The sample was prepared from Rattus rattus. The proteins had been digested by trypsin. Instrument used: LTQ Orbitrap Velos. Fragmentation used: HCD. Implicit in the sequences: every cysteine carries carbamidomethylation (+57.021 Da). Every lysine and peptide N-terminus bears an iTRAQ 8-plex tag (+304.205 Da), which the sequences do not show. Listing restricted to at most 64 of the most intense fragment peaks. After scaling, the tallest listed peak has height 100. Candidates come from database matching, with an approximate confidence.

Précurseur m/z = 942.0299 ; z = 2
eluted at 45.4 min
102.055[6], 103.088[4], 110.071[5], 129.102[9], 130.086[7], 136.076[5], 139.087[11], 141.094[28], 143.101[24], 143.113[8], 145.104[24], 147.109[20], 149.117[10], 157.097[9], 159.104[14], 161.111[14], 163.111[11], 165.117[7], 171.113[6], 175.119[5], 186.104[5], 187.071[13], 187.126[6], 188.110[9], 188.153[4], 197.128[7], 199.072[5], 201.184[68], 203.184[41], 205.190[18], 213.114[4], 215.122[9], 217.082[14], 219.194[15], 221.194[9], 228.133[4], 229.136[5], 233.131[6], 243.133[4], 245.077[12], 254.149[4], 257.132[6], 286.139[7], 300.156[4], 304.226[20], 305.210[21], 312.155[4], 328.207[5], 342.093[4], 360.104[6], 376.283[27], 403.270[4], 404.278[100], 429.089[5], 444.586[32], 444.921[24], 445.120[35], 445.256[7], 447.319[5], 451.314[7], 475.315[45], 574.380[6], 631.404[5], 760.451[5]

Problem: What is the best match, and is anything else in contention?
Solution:
1. VAVGELTDEDVK (prob. 99%)

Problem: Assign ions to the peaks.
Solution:
Imm-E	102.055
int. AVG	228.133
int. VGE	286.139
int. GEL	300.156
cleaved tag	305.210
int. DED-H2O	342.093
int. DED	360.104
a1	376.283
b1	404.278
a2	447.319
y1	451.314
b2	475.315
b3	574.380
b4	631.404
b5	760.451

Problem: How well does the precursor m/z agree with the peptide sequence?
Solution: A theoretical m/z of 942.0327 puts the error at -3.0 ppm.

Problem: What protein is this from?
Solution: DNA replication licensing factor MCM2 (Mcm2, D3ZP96, Rattus norvegicus), residues 452 to 463 (shared; other genes: 1).